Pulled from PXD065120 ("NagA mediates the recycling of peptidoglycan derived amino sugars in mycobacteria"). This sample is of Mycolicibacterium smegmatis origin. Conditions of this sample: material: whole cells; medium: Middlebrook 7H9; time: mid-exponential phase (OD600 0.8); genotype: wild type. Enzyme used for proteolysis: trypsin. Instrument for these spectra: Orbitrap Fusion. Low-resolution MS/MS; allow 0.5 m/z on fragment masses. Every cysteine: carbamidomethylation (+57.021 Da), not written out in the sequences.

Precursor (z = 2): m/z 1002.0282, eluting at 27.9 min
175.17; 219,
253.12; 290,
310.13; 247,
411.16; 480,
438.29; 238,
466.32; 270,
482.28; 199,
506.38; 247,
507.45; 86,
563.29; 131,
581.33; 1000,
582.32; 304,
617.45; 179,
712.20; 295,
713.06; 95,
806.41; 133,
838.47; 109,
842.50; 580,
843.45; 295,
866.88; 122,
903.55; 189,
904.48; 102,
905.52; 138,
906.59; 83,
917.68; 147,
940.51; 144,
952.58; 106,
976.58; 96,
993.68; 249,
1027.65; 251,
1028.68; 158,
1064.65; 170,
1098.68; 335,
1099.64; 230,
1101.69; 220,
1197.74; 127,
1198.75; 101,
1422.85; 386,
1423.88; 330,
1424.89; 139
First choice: VATGHDPQVAGKPQPTLMR
Confidence: 99%
Formula: C86H143N27O26S
Theoretical neutral mass: 2002.0418 Da
Matched intensity: 65%
Backbone bonds with an ion: 8 of 18
From protein: HAD-superfamily hydrolase, subfamily IIA (MSMEI_3664, I7GAE4)
Protein positions: 175-193
Protein's organism: Mycolicibacterium smegmatis
Measured neutral mass: 2002.042 Da
Order taken from the database: V1-H5, P7-Q8, G11-K12, P13-Q14, P15-M18
Explained peaks:
- b6, 581.33
- y7, 842.50
- y13, 1422.85
- y10, 1098.68
- y13 M+1, 1423.88
- b6 M+1, 582.32
- y13++, 712.20
- y7 M+1, 843.45
- b5, 466.32
- y9, 1027.65
- a5, 438.29
- y10 M+1, 1099.64
- y1, 175.17
- y5, 617.45
- y9 M+1, 1028.68
- b9, 905.52
- b8, 806.41
- b6-H2O, 563.29
- y11, 1197.74
- y8-H2O or y18++, 952.58
- y11 M+1, 1198.75
- b10, 976.58
- b9 M+1, 906.59